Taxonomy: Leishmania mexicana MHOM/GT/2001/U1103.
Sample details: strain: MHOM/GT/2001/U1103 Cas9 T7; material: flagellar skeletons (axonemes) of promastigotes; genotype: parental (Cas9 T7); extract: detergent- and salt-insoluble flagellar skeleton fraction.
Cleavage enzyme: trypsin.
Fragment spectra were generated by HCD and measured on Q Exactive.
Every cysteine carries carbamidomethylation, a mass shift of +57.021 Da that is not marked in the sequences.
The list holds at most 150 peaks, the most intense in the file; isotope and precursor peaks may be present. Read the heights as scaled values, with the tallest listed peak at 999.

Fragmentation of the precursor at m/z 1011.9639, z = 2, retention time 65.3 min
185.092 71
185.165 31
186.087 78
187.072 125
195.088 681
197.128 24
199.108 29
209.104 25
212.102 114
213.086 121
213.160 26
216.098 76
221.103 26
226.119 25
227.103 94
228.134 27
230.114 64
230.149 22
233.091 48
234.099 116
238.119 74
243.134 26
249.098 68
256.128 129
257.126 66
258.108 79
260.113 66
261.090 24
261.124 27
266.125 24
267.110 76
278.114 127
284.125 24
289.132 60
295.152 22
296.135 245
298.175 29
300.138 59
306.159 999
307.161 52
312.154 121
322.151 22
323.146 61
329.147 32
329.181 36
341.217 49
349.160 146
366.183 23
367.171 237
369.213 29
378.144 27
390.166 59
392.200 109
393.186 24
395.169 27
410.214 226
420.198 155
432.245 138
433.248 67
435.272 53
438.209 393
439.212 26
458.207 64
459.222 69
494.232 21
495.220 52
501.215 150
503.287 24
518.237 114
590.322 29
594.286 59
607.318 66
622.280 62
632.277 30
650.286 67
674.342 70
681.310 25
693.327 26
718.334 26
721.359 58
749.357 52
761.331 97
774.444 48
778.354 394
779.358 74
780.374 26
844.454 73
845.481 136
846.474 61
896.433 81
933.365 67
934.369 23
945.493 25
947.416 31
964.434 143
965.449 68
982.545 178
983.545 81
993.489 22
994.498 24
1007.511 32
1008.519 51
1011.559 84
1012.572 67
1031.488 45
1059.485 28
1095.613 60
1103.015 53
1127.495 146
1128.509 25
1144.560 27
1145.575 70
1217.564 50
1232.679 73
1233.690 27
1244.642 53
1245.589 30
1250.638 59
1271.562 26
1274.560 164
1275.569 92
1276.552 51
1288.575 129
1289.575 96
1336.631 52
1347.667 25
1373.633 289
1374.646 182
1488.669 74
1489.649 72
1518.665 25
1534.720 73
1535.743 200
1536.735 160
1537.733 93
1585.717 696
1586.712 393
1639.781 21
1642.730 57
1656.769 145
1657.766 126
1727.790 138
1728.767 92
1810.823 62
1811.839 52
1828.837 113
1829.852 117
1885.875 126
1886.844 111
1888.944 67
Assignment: HGTAAPDVFYWPYPDMR, confident
Modified residues: none
Molecular formula: C95H127N23O25S
Calculated monoisotopic mass: 2021.9094 Da
Mass error: +1.9 ppm
Protein match: Uncharacterized protein (LMXM_26_2250, E9AYK5)
Position in protein: 467-483
Protein's organism: Leishmania mexicana
Peaks accounted for: {"185.092": "int. PD-CO", "195.088": "b2", "212.102": "int. GTA-H2O", "213.086": "int. PD", "230.114": "int. GTA", "261.124": "int. PY", "284.125": "int. APD", "289.132": "y2-NH3", "296.135": "b3", "306.159": "y2", "307.161": "y2 isotope", "312.154": "int. PDV", "349.160": "b4-H2O", "367.171": "b4", "410.214": "a5", "420.198": "b5-H2O", "438.209": "b5", "439.212": "b5 isotope", "459.222": "int. PDVF", "501.215": "y4-NH3", "518.237": "y4", "632.277": "b7-H2O", "650.286": "b7", "681.310": "y5", "721.359": "a8", "749.357": "b8", "761.331": "y6-NH3", "778.354": "y6", "779.358": "y6 isotope", "896.433": "b9", "947.416": "y7-NH3", "964.434": "y7", "1031.488": "a10", "1059.485": "b10", "1127.495": "y8", "1274.560": "y9", "1275.569": "y9 isotope", "1373.633": "y10", "1374.646": "y10 isotope", "1488.669": "y11", "1585.717": "y12", "1586.712": "y12 isotope", "1656.769": "y13", "1657.766": "y13 isotope", "1727.790": "y14", "1810.823": "y15-H2O", "1811.839": "y15-H2O isotope", "1828.837": "y15", "1829.852": "y15 isotope", "1885.875": "y16"}